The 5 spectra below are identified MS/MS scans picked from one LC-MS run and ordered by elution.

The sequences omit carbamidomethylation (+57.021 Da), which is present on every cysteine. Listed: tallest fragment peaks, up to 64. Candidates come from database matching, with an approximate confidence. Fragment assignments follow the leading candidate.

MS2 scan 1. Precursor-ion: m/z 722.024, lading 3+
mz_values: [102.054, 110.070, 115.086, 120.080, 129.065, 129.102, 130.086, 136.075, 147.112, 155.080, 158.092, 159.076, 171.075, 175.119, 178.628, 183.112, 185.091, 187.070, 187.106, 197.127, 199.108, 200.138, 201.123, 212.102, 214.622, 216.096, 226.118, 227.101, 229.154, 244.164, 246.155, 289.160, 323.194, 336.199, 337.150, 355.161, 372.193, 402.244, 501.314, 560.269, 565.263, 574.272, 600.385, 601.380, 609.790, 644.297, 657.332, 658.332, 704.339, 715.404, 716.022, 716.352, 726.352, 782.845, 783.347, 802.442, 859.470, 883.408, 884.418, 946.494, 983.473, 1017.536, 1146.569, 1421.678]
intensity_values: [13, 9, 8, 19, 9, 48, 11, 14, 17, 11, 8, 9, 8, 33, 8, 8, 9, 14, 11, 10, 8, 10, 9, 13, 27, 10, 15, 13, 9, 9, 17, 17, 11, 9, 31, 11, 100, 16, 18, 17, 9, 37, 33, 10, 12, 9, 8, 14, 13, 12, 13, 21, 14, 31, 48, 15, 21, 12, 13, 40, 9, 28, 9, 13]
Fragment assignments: y1 175.119 | y3 289.160 | y4 402.244 | y5 501.314 | y6 600.385 | y7 715.404 | y8 802.442 | y9 859.470 | y10 946.494 | y11 1017.536 | y12 1146.569 | y15 1421.678 | b3^2 214.622 | b6^2 372.193 | b10^2 574.272 | b11^2 609.790 | b15^2 782.845 | y1-NH3 158.092 | b6-NH3 726.352 | b10-H2O^2 565.263 | b12-H2O^2 644.297 | precursor-H2O^3 716.022 | precursor-NH3^3 716.352 | internal-AS 159.076 | internal-SL-H2O 183.112 | internal-SL 201.123 | internal-ASG 216.096 | E immonium 102.054 | b15^2+i 783.347
Match: RRDSLDSSTEASGSDVVLGGR
Assignment confidence: 99%
Mods: none; Elemental formula: C85H146N30O36

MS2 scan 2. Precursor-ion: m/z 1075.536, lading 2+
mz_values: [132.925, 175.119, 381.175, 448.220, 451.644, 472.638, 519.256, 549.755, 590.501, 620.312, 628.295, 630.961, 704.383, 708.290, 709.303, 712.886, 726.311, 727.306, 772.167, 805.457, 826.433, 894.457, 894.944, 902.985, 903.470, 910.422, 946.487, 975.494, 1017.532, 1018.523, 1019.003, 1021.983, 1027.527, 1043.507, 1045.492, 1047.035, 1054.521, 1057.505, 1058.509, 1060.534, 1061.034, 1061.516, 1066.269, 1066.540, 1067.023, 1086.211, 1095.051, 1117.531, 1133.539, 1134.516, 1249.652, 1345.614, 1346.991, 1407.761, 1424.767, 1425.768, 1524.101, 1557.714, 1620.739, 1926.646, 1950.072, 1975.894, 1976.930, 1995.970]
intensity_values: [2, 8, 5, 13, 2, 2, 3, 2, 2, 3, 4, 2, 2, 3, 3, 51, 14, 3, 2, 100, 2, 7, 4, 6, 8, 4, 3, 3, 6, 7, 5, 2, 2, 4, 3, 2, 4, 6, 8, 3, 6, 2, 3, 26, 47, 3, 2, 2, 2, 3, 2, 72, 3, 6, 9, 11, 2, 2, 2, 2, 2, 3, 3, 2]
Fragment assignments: y1 175.119 | y7 805.457 | y9 1017.532 | y13 1424.767 | y13^2 712.886 | y17^2 902.985 | y18^2 946.487 | y20^2 1018.523 | y21^2 1047.035 | b9 726.311 | b13 1133.539 | b15 1345.614 | y8-NH3 903.470 | y13-NH3 1407.761 | y13-NH3^2 704.383 | y17-NH3^2 894.457 | b9-H2O 708.290 | precursor-H2O^2 1066.540 | precursor-NH3^2 1067.023 | internal-PGPE 381.175 | internal-PPGRPD 620.312 | y13+i 1425.768
Match: GGSGSPGPEPPGRPDGPSLLYR
Assignment confidence: 90%
Mods: none; Elemental formula: C93H144N28O31

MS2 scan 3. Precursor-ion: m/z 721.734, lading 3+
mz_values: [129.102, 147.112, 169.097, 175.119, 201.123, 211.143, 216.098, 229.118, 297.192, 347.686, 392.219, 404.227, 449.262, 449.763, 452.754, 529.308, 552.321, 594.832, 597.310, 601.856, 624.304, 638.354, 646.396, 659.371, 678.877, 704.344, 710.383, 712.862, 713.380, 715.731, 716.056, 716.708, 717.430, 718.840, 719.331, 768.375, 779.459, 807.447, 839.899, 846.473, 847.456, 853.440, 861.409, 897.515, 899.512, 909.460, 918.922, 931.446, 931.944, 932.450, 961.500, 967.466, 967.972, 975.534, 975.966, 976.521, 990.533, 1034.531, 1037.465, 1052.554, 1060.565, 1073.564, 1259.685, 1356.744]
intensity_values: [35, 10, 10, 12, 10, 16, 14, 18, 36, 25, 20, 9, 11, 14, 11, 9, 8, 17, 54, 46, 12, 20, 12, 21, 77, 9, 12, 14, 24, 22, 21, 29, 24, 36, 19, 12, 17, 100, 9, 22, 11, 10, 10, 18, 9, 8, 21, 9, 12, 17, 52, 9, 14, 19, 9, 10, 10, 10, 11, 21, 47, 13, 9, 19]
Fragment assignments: y1 175.119 | y6 646.396 | y7 717.430 | y8 846.473 | y9 961.500 | y10 1060.565 | y11^2 594.832 | y12 1259.685 | y13 1356.744 | y13^2 678.877 | b7 597.310 | b8^2 347.686 | b9 807.447 | b9^2 404.227 | b10^2 452.754 | b11 975.534 | b12^2 552.321 | b13^2 601.856 | b14^2 659.371 | b18^2 853.440 | precursor-H2O^3 715.731 | precursor-NH3^3 716.056 | internal-PA 169.097 | internal-PL 211.143 | internal-PAK 297.192
Match: ARGGSPAPLPAKVDEATSGLIR
Assignment confidence: 99%
Mods: none; Elemental formula: C93H159N29O30

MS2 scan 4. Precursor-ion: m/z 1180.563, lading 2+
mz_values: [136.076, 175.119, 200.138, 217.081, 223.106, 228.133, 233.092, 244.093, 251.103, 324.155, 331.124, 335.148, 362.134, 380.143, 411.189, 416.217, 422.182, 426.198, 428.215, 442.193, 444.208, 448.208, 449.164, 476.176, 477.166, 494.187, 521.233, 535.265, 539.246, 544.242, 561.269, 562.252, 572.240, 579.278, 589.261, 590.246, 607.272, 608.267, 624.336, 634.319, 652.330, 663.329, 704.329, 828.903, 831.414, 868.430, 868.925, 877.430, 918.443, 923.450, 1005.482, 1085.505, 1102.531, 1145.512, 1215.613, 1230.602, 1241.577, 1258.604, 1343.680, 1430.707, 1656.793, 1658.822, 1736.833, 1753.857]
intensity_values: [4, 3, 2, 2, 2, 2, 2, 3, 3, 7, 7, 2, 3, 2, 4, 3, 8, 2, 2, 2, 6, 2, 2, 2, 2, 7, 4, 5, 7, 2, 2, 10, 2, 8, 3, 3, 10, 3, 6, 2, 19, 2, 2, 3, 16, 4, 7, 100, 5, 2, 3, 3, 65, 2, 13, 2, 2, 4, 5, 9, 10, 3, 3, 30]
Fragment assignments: y1 175.119 | y2 335.148 | y3 422.182 | y4 535.265 | y5 663.329 | y7 831.414 | y8 918.443 | y9 1005.482 | y10 1102.531 | y11 1215.613 | y12 1343.680 | y13 1430.707 | y15 1656.793 | y15^2 828.903 | y16 1753.857 | y16^2 877.430 | b2 251.103 | b3 380.143 | b4 494.187 | b5 607.272 | b6 704.329 | b10 1145.512 | b11 1258.604 | y10-NH3 1085.505 | y16-NH3 1736.833 | y16-H2O^2 868.430 | y16-NH3^2 868.925 | b2-H2O 233.092 | b3-H2O 362.134 | b4-H2O 476.176 | b4-NH3 477.166 | b5-H2O 589.261 | b5-NH3 590.246 | b11-NH3 1241.577 | a2 223.106 | a5 579.278 | a11 1230.602 | internal-NL-CO 200.138 | internal-SE 217.081 | internal-NL 228.133 | internal-EN 244.093 | internal-PPE 324.155 | internal-SEN 331.124 | internal-PPES 411.189 | internal-PESQ 442.193 | internal-SENL 444.208 | internal-PPESQ 539.246 | internal-PPESQL 652.330 | Y immonium 136.076
Match: YSENLPPESQLPSSPAQLSCR
Assignment confidence: 99%
Mods: only the fixed ones; Elemental formula: C100H158N28O36S

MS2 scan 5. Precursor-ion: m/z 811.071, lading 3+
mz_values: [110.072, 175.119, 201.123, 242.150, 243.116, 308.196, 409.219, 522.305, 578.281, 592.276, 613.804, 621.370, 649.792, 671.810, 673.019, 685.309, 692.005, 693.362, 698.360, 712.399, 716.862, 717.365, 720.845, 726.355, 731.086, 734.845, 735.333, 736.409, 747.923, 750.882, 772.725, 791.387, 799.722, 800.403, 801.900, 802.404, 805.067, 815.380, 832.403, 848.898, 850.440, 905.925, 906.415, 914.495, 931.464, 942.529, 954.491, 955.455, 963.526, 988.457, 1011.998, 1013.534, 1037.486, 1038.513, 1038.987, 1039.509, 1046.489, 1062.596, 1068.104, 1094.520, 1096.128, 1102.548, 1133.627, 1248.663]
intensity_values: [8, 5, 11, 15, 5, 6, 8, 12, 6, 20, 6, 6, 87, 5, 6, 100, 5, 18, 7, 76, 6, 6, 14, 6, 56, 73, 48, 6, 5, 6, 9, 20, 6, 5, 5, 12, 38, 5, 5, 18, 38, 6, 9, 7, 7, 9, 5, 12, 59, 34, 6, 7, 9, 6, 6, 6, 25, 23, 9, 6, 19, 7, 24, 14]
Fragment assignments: y1 175.119 | y3 409.219 | y4 522.305 | y5 621.370 | y7 850.440 | y8 963.526 | y9 1062.596 | y10 1133.627 | y11 1248.663 | y12^2 693.362 | y13^2 750.882 | y14^2 800.403 | y20^3 772.725 | b7 832.403 | b8 931.464 | b9 1046.489 | b10^2 592.276 | b11^2 649.792 | b12^2 685.309 | b13^2 734.845 | b14^2 791.387 | b15^2 848.898 | b16^2 905.925 | b17^2 955.455 | b18^2 1011.998 | a2 201.123 | precursor-H2O^3 805.067 | H immonium 110.072
Match: DIADRFNVDHDAVLDNVLYAR
Assignment confidence: 99%
Mods: none; Elemental formula: C106H163N31O35

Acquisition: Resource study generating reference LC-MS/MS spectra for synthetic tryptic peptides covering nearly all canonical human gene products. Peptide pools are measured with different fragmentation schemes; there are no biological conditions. The sample: run type: standard. The method of fragmentation was HCD. Source: synthetic peptides.